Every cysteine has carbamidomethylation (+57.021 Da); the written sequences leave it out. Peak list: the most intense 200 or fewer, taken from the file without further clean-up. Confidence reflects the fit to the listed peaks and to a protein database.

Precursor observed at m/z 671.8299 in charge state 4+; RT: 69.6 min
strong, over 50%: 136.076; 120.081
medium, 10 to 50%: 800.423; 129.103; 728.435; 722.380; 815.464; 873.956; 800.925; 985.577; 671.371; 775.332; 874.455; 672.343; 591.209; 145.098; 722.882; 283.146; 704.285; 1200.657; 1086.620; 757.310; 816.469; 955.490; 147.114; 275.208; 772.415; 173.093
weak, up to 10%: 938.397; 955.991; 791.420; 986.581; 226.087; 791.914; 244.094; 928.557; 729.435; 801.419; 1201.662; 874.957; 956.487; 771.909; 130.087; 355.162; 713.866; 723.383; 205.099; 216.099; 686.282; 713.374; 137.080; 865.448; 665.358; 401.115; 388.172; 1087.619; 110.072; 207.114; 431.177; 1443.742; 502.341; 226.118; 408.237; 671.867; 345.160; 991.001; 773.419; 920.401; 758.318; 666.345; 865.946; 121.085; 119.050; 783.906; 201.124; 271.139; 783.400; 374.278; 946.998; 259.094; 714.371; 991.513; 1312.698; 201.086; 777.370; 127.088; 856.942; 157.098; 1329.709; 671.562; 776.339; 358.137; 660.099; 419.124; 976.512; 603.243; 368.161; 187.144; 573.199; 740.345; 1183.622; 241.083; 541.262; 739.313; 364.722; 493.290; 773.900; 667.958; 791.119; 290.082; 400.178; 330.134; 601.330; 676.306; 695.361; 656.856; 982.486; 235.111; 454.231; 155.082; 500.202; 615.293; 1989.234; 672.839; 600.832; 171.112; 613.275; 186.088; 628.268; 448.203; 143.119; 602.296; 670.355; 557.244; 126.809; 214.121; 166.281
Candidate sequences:
* TAEECLAYFGVNENTGLSPEQVKK (0.99)
Chemical formula: C116H182N30O41S
Theoretical neutral mass: 2683.2799 Da
Backbone bonds with an ion: 20 of 23
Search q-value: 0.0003
Protein match: Calcium-transporting ATPase (ATP2A1, A0ABM5GSL3)
Protein positions: 8-31
Observed mass: 2683.290 Da
Identified fragments: 120.081 [imm F]; 121.085 [imm F iso1]; 129.103 [y1-H2O]; 130.087 [y1-NH3]; 136.076 [imm Y]; 137.080 [imm Y iso1]; 143.119 [internal GL-CO]; 145.098 [a2]; 147.114 [y1]; 155.082 [b2-H2O]; 157.098 [internal GV]; 171.112 [internal GL]; 173.093 [b2]; 201.086 [internal AE]; 201.124 [internal LS]; 205.099 [internal FG]; 207.114 [internal AY-CO]; 214.121 [internal VN]; 216.099 [internal NT]; 235.111 [internal AY]; 241.083 [internal EE-H2O]; 244.094 [internal NE]; 259.094 [internal EE]; 271.139 [internal GVN]; 275.208 [y2]; 290.082 [internal EC]; 345.160 [internal CLA]; 355.162 [internal PEQ]; 358.137 [internal NEN]; 364.722 [y6 2+]; 368.161 [internal YFG]; 374.278 [y3]; 401.115 [internal EEC-H2O]; 408.237 [y7 2+]; 419.124 [internal EEC]; 431.177 [b4]; 454.231 [internal PEQV]; 493.290 [y9 2+]; 502.341 [y4]; 573.199 [b5-H2O]; 591.209 [b5]; 600.832 [y11 2+]; 601.330 [y11 2+ iso1]; 665.358 [y12 2+]; 686.282 [b6-H2O]; 704.285 [b6]; 713.374 [y13-H2O 2+]; 713.866 [y13-NH3 2+]; 714.371 [y13-NH3 2+ iso1]; 722.380 [y13 2+]; 722.882 [y13 2+ iso1]; 723.383 [y13 2+ iso2]; 728.435 [y6]; 729.435 [y6 iso1]; 771.909 [y14 2+]; 772.415 [y14 2+ iso1]; 775.332 [b7]; 776.339 [b7 iso1]; 791.420 [y15-H2O 2+]; 800.423 [y15 2+]; 800.925 [y15 2+ iso1]; 815.464 [y7]; 816.469 [y7 iso1]; 865.448 [y16-NH3 2+]; 865.946 [y16-NH3 2+ iso1]; 873.956 [y16 2+]; 874.455 [y16 2+ iso1]; 874.957 [y16 2+ iso2]; 928.557 [y8]; 938.397 [b8]; 955.490 [y17 2+]; 955.991 [y17 2+ iso1]; 956.487 [y17 2+ iso2]; 982.486 [y18-NH3 2+]; 985.577 [y9]; 986.581 [y9 iso1]; 991.001 [y18 2+]; 1086.620 [y10]; 1087.619 [y10 iso1]; 1183.622 [y11-NH3]; 1200.657 [y11]; 1201.662 [y11 iso1]; 1312.698 [y12-NH3]; 1329.709 [y12]; 1443.742 [y13]

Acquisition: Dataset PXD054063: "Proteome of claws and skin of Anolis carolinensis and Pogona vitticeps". The study's record names Anolis carolinensis and Pogona vitticeps. The sample: material: back skin. Proteins were cut into peptides with trypsin. Acquisition details: instrument Orbitrap Exploris 480, fragmentation HCD.